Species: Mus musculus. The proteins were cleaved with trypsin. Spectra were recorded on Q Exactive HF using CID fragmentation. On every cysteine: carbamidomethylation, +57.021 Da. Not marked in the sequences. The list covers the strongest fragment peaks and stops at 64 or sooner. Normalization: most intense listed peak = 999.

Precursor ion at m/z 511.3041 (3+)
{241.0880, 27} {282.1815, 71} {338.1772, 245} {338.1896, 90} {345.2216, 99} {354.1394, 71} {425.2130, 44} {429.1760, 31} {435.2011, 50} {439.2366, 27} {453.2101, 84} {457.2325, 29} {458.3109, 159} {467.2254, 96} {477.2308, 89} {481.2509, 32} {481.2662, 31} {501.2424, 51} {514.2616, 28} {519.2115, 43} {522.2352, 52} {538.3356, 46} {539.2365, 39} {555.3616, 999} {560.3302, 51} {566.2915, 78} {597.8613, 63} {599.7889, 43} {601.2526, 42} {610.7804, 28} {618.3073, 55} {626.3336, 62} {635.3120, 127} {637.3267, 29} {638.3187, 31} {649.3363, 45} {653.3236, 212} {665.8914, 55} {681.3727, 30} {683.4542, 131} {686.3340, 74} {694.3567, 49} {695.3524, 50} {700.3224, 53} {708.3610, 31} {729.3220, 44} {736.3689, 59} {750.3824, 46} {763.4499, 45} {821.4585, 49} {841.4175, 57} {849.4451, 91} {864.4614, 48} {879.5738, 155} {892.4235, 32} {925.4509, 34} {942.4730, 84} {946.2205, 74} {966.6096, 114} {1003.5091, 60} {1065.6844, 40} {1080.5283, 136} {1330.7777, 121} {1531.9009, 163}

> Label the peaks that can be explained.
345.2216 -> y3; 458.3109 -> y4; 555.3616 -> y5; 683.4542 -> y6; 879.5738 -> y8; 966.6096 -> y9; 1065.6844 -> y10; 597.8613 -> y11²⁺; 338.1772 -> b3; 467.2254 -> b4; 566.2915 -> b5; 653.3236 -> b6; 750.3824 -> b7; 849.4451 -> b8; 538.3356 -> y5-NH3; 635.3120 -> b6-H2O; 1531.9009 -> prec; 282.1815 -> internal PIA; 354.1394 -> internal SHE; 453.2101 -> internal SHEV

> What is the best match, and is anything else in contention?
ISHEVSPVKPIAVR
Confidence: secure

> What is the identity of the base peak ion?
m/z 555.3616 corresponds to y5, i.e. the last 5 residues (PIAVR), charge 1+.

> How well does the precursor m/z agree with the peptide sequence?
Calc. m/z 511.3033, error +1.5 ppm.

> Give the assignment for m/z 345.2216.
Identity of m/z 345.2216: y3 - the last 3 residues (AVR), charge 1+.